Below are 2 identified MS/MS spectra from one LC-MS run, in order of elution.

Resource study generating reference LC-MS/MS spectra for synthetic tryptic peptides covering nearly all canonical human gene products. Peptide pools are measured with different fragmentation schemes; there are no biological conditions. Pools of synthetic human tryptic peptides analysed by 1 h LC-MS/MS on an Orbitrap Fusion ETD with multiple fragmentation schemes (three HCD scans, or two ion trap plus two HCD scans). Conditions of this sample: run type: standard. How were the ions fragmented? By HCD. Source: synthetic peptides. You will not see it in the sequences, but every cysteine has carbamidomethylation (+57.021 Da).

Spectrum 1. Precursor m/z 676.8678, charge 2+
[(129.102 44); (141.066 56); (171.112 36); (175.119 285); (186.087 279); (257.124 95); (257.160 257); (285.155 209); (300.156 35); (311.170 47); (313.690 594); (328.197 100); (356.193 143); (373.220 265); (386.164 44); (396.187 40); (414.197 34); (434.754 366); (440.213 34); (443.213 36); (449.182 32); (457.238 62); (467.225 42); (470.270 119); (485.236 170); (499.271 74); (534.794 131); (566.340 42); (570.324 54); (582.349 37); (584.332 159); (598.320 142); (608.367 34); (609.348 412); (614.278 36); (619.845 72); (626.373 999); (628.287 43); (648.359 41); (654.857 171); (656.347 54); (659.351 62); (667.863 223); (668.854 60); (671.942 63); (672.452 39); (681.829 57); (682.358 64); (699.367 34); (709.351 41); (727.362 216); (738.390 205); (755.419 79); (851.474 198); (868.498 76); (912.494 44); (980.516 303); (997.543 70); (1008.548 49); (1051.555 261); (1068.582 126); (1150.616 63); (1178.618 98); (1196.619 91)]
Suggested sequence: GGAVAELEPRPTR, firm, 99%
Precursor mass error: +0.2 ppm; Observed mass: 1351.721 Da
Assignments: 175.119 y1 +R, 373.220 y3 +PT, 626.373 y5 +PR, 755.419 y6 +E, 868.498 y7 +L, 434.754 y7²⁺, 997.543 y8 +E, 499.271 y8²⁺, 1068.582 y9 +A, 534.794 y9²⁺, 584.332 y10²⁺ +V, 619.845 y11²⁺ +A, 648.359 y12²⁺ +G, 186.087 b3 +GGA, 285.155 b4 +V, 356.193 b5 +A, 485.236 b6 +E, 598.320 b7 +L, 727.362 b8 +E, 980.516 b10 +PR, 1178.618 b12 +PT, 608.367 y5-H2O, 609.348 y5-NH3, 738.390 y6-NH3, 851.474 y7-NH3, 1051.555 y9-NH3, 1150.616 y10-NH3, 467.225 b6-H2O, 709.351 b8-H2O, 257.160 a4, 328.197 a5, 457.238 a6, 570.324 a7, 699.367 a8, 667.863 p-H2O²⁺, 171.112 internal-AV, 300.156 internal-VAE, 443.213 internal-AELE

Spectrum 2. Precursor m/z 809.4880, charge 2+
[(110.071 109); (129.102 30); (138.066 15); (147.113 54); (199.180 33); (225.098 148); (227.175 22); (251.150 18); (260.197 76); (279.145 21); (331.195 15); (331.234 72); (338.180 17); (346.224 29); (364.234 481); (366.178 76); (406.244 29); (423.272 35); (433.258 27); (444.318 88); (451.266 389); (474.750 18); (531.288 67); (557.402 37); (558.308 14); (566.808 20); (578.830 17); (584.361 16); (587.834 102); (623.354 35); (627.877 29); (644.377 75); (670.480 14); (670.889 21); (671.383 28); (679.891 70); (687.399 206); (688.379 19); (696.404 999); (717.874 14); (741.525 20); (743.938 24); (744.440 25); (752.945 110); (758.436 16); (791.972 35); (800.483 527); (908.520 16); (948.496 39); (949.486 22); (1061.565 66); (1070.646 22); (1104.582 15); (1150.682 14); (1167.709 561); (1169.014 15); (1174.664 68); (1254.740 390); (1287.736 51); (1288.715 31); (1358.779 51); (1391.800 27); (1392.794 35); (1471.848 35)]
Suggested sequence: ILHSPNSQALILALK, firm, 99%
Precursor mass error: +0.0 ppm; Observed mass: 1616.961 Da
Assignments: 147.113 y1 +K, 260.197 y2 +L, 331.234 y3 +A, 444.318 y4 +L, 557.402 y5 +I, 670.480 y6 +L, 741.525 y7 +A, 1070.646 y10 +NSQ, 1167.709 y11 +P, 584.361 y11²⁺, 1254.740 y12 +S, 627.877 y12²⁺, 1391.800 y13 +H, 696.404 y13²⁺, 752.945 y14²⁺ +L, 227.175 b2 +IL, 364.234 b3 +H, 451.266 b4 +S, 948.496 b9, 474.750 b9²⁺, 1061.565 b10 +L, 531.288 b10²⁺, 1174.664 b11 +I, 587.834 b11²⁺, 1287.736 b12 +L, 644.377 b12²⁺, 1358.779 b13 +A, 679.891 b13²⁺, 1471.848 b14 +L, 129.102 y1-H2O, 1150.682 y11-NH3, 687.399 y13-H2O²⁺, 743.938 y14-H2O²⁺, 744.440 y14-NH3²⁺, 346.224 b3-H2O, 433.258 b4-H2O, 578.830 b11-H2O²⁺, 670.889 b13-H2O²⁺, 671.383 b13-NH3²⁺, 199.180 a2, 423.272 a4, 800.483 p-H2O²⁺, 225.098 internal-HS, 251.150 internal-LH, 338.180 internal-LHS, 110.071 immonium H, 1392.794 y13+i